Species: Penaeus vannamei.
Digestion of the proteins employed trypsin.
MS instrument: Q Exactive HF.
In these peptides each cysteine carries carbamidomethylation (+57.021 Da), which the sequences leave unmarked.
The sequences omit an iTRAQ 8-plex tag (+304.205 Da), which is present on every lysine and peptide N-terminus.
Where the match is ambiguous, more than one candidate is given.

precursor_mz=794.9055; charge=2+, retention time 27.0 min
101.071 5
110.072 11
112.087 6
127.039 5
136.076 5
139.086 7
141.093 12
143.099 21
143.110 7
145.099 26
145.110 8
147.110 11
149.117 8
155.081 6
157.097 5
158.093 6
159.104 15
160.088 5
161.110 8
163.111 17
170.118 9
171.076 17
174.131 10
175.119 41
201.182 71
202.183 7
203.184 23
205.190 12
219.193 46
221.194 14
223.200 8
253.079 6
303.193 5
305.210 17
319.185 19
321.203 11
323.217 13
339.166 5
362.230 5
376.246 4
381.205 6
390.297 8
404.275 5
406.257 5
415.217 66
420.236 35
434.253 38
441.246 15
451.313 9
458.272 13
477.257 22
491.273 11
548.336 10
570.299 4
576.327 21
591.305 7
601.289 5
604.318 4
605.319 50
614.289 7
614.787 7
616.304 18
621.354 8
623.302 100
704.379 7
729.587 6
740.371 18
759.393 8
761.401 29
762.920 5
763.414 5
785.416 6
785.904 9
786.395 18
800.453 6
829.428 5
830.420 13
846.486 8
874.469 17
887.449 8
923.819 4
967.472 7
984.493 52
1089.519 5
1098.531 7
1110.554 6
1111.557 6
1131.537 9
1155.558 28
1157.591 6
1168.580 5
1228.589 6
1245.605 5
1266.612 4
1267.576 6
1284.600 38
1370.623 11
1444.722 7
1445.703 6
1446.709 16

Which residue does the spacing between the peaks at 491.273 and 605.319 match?
The spacing of 114.046 matches asparagine (N), whose residue mass is 114.043.

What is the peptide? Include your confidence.
EGNPGPSGMP(ox)GLR
How sure: 0.95

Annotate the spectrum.
175.12 = y1 | 458.27 = y4 | 830.42 = y8 | 887.45 = y9 | 984.49 = y10 | 1098.53 = y11 | 1155.56 = y12 | 434.25 = b1 | 491.27 = b2 | 605.32 = b3 | 759.39 = b5 | 1131.54 = b9 | 158.09 = y1-NH3 | 441.25 = y4-NH3 | 967.47 = y10-NH3 | 406.26 = a1 | 785.90 = prec-H2O++ | 786.40 = prec-NH3++ | 339.17 = int PGPS | 112.09 = imm R-NH3

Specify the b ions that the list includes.
b1, b2, b3, b5 and b9.

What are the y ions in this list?
y1, y4, y8, y9, y10, y11 and y12.